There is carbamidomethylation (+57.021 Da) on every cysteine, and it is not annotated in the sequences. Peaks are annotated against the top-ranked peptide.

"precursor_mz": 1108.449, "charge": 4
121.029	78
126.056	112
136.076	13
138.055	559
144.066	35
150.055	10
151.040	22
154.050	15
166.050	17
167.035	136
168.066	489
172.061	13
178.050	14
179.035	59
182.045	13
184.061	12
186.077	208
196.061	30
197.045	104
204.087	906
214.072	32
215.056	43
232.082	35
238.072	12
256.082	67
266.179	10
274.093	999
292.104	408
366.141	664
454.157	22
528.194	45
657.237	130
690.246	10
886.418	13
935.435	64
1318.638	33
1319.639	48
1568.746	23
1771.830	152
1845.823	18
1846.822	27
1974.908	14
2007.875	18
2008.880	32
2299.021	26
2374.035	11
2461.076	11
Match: no reliable match
Observed mass: 4429.767 Da

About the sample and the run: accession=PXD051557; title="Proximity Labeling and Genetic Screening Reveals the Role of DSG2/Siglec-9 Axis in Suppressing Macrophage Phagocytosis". Species: Homo sapiens. Experimental condition: strain: A375 melanoma cell line; material: cells; extract: streptavidin enrichment of biotinylated proteins. The digestion used trypsin. Note that the data were acquired on Q Exactive with HCD fragmentation.